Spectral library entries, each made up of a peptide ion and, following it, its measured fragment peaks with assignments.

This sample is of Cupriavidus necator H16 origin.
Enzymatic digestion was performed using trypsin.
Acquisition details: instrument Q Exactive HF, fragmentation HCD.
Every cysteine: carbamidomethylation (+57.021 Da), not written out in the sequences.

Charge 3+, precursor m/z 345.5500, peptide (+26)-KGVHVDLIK
72.082	525	Imm-V
84.081	501	Imm-K-NH3
86.097	999	Imm-L/I
89.060	58	?
101.108	21	Imm-K
102.092	25	?
110.072	337	Imm-H
110.097	27	?
120.081	44	?
127.123	17	a1
129.102	425	y1-H2O
130.086	367	y1-NH3
133.086	57	?
136.076	36	?
147.113	341	y1
155.081	19	?
155.118	49	b1
169.134	20	?
175.119	42	?
199.181	46	?
201.123	59	DL-CO internal
202.127	326	?
210.491	78	?
210.640	42	?
215.103	23	VD internal
215.139	19	?
216.124	170	b4-NH3++
224.637	63	b4++
229.119	80	DL internal
237.135	22	VH internal
251.661	22	?
260.197	87	y2
265.659	31	b5-NH3++
266.186	30	?
294.182	39	b3-NH3
310.164	20	?
311.208	35	b3
319.112	21	?
323.172	694	b6-NH3++
327.688	20	?
328.185	44	VDL internal
328.206	75	?
331.685	289	b6++
339.875	288	precursor-NH3+++
362.722	27	y6++
365.716	66	?
373.281	61	y3
374.230	24	?
379.714	169	b7-NH3++
388.226	74	b7++
403.246	86	y7-H2O++
420.273	19	a4
430.755	23	?
431.240	240	b4-NH3
446.273	28	?
448.267	85	b4
462.752	35	?
488.308	149	y4
517.311	30	?
587.375	55	y5
645.336	118	b6-NH3
662.361	54	b6
758.422	29	b7-NH3
775.447	23	b7
Chance of being right: 0.90